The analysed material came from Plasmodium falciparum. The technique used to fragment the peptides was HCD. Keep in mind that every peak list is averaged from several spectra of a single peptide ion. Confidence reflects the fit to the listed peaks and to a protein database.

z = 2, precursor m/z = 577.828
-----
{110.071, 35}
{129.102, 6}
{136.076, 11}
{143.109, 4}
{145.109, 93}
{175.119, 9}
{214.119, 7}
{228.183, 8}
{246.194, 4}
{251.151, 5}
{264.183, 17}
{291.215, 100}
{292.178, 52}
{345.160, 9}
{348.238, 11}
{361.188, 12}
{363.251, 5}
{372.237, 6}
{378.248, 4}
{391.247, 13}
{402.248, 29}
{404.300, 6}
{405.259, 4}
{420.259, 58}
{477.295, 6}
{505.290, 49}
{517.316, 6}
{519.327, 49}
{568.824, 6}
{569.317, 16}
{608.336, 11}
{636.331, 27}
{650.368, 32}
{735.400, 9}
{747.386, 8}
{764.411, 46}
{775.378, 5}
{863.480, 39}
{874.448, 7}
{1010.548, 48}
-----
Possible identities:
1. [iTRAQ4plex]-FVNMVEK[iTRAQ4plex] (prob. 99%)
Formula: C47[13C]6H87N11[15N]2O13S | Matched intensity: 78% | Residues the ladder does not order: none
Peak identities: y1 = 291.215, y2 = 420.259, y3 = 519.327, y4 = 650.368, y5 = 764.411, y6 = 863.480, b1 = 292.178, b2 = 391.247, b3 = 505.290, b4 = 636.331, b5 = 735.400, y2-18 = 402.248, y5-17 = 747.386, a1 = 264.183, a2 = 363.251, a3 = 477.295, a4 = 608.336, parent-18^2 = 568.824, parent-17^2 = 569.317, internal VN = 214.119, internal VNM = 345.160, intact tag = 145.109